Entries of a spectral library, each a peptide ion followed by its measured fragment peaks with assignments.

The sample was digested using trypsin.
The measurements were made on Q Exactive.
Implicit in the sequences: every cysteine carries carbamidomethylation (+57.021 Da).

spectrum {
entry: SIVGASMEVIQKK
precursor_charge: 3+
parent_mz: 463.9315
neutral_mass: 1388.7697
Product m/z & RelativeIntensity & label \\
173.128 & 999 & a2 \\
728.336 & 604 &  \\
120.081 & 503 &  \\
129.102 & 449 & y1-H2O \\
171.149 & 413 &  \\
157.113 & 363 &  \\
743.445 & 334 &  \\
613.309 & 321 &  \\
210.149 & 242 &  \\
382.233 & 236 &  \\
1090.594 & 222 & y10 \\
337.212 & 220 &  \\
553.380 & 220 &  \\
175.119 & 218 &  \\
201.123 & 213 & b2 \\
656.372 & 200 &  \\
962.534 & 193 & y8 \\
293.216 & 178 &  \\
587.351 & 167 &  \\
814.479 & 160 &  \\
354.238 & 159 &  \\
516.350 & 143 & y4 \\
744.462 & 139 & y6 \\
199.144 & 129 &  \\
875.503 & 124 & y7 \\
615.418 & 112 & y5 \\
228.141 & 110 &  \\
136.076 & 108 &  \\
255.167 & 104 &  \\
466.240 & 103 &  \\
730.445 & 102 &  \\
187.144 & 101 &  \\
130.085 & 98 & y1-NH3 \\
827.403 & 98 &  \\
360.028 & 97 &  \\
159.090 & 96 &  \\
547.324 & 89 &  \\
143.117 & 88 &  \\
261.138 & 86 &  \\
275.208 & 85 & y2 \\
201.130 & 82 &  \\
242.150 & 81 &  \\
216.098 & 81 & int GAS \\
1189.661 & 79 & y11 \\
403.266 & 79 & y3 \\
255.207 & 77 &  \\
322.188 & 77 &  \\
233.164 & 75 &  \\
799.441 & 74 &  \\
559.319 & 73 &  \\
115.084 & 72 &  \\
215.139 & 72 &  \\
505.262 & 65 &  \\
191.097 & 64 &  \\
143.081 & 61 &  \\
223.172 & 60 &  \\
385.254 & 58 & y3-H2O \\
702.389 & 56 &  \\
472.288 & 52 &  \\
314.170 & 50 &  \\
297.154 & 50 &  \\
240.134 & 49 &  \\
205.094 & 49 &  \\
113.062 & 49 &  \\
}
Confidence: firm, 99%

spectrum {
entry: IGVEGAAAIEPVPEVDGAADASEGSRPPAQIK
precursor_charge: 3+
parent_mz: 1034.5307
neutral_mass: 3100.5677
Product m/z & RelativeIntensity & label \\
1994.979 & 999 & y20 \\
2191.099 & 524 & y22 \\
1554.787 & 288 & y16 \\
2302.130 & 223 & y23-H2O \\
1240.667 & 161 & y12 \\
1669.815 & 140 & y17 \\
685.436 & 136 &  \\
2433.229 & 110 & y24 \\
2320.147 & 109 & y23 \\
669.357 & 103 & b8 \\
2504.265 & 95 & y25 \\
1355.692 & 93 & y13 \\
653.398 & 91 & y6 \\
1370.728 & 90 &  \\
1426.725 & 89 & y14 \\
441.198 & 86 & int PEVD \\
1768.883 & 84 & y18 \\
2575.306 & 83 & y26 \\
1026.560 & 81 &  \\
2066.991 & 77 &  \\
953.554 & 75 & y9 \\
1237.558 & 68 &  \\
556.273 & 67 &  \\
1127.605 & 66 &  \\
1976.969 & 65 & y20-H2O \\
1169.627 & 58 & y11 \\
227.103 & 57 & int EP \\
485.236 & 55 &  \\
2002.989 & 54 &  \\
326.171 & 50 & int EPV \\
1283.695 & 45 &  \\
414.199 & 45 &  \\
598.320 & 43 & b7 \\
755.322 & 41 &  \\
651.346 & 39 & b8-H2O \\
1735.792 & 39 &  \\
2094.046 & 38 & y21 \\
782.440 & 38 & b9 \\
1137.486 & 37 &  \\
1082.595 & 36 & y10 \\
2703.365 & 35 & y28 \\
2173.082 & 35 & y22-H2O \\
1823.823 & 33 &  \\
382.172 & 33 &  \\
1669.809 & 31 &  \\
911.482 & 31 & b10 \\
553.299 & 31 &  \\
439.231 & 30 &  \\
909.377 & 30 &  \\
1359.579 & 30 &  \\
924.940 & 30 &  \\
513.267 & 30 &  \\
1342.591 & 30 &  \\
527.282 & 29 & b6 \\
485.263 & 29 &  \\
497.153 & 28 &  \\
1958.948 & 28 &  \\
1538.701 & 28 &  \\
1497.775 & 28 & y15 \\
1008.443 & 28 &  \\
1423.657 & 27 &  \\
384.222 & 26 &  \\
400.182 & 26 &  \\
314.162 & 26 &  \\
}
Confidence: firm, 99%

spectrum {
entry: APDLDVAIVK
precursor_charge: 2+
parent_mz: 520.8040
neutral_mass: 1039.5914
Product m/z & RelativeIntensity & label \\
86.097 & 999 & Imm-L/I \\
129.102 & 543 & y1-H2O \\
177.113 & 386 &  \\
969.562 & 357 & y9 \\
133.086 & 349 &  \\
213.088 & 338 &  \\
281.197 & 327 &  \\
84.081 & 317 & Imm-K-NH3 \\
147.113 & 295 & y1 \\
120.081 & 282 &  \\
87.046 & 239 &  \\
872.510 & 239 & y8 \\
201.123 & 201 &  \\
200.140 & 189 &  \\
169.096 & 177 & b2 \\
299.061 & 166 &  \\
136.076 & 160 &  \\
130.085 & 157 & y1-NH3 \\
246.181 & 151 & y2 \\
757.482 & 150 & y7 \\
175.119 & 148 &  \\
644.398 & 142 & y6 \\
284.124 & 132 & b3 \\
185.092 & 130 &  \\
727.409 & 124 &  \\
337.212 & 122 &  \\
183.133 & 121 &  \\
514.251 & 121 &  \\
227.175 & 118 &  \\
399.224 & 118 & int LDVA \\
230.117 & 116 &  \\
258.145 & 113 &  \\
185.165 & 113 &  \\
199.181 & 112 &  \\
814.479 & 111 &  \\
213.160 & 106 &  \\
244.093 & 105 &  \\
84.045 & 100 &  \\
405.215 & 97 &  \\
219.136 & 92 &  \\
203.104 & 91 &  \\
473.311 & 90 &  \\
229.118 & 83 &  \\
195.186 & 82 &  \\
207.113 & 82 &  \\
178.054 & 80 &  \\
286.140 & 76 & int DVA \\
441.198 & 76 & int PDLD \\
487.263 & 74 &  \\
171.113 & 72 &  \\
145.117 & 71 &  \\
165.068 & 71 &  \\
228.135 & 71 &  \\
326.171 & 71 & int PDL \\
300.060 & 71 &  \\
143.118 & 70 &  \\
100.076 & 69 &  \\
173.128 & 69 &  \\
177.112 & 68 &  \\
529.372 & 68 & y5 \\
210.149 & 67 &  \\
276.156 & 65 &  \\
173.056 & 65 &  \\
248.128 & 65 &  \\
}
Confidence: firm, 99%